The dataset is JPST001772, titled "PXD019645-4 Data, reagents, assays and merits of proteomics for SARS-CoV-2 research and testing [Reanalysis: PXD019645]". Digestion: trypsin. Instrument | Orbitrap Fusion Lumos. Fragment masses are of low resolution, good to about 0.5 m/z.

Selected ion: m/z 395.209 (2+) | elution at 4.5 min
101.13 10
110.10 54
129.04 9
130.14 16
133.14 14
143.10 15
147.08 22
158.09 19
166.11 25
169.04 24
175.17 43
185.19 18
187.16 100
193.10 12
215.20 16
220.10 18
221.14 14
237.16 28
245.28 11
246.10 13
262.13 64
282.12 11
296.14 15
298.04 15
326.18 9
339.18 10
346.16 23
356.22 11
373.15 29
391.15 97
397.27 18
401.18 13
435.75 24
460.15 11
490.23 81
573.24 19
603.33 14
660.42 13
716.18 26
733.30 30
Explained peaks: y_1 at 175.17 | y_2 at 262.13 | y_3 at 391.15 | y_4 at 490.23 | y_5 at 603.33 | y_6 at 660.42 | b_2 at 187.16 | y_1-NH3 at 158.09 | y_3-H2O at 373.15 | b_2-H2O at 169.04 | b_3-H2O at 282.12
Call: EGLVESR [99%]
Intensity explained: 49% | Observed mass: 788.403 Da | Residues the ladder does not order: none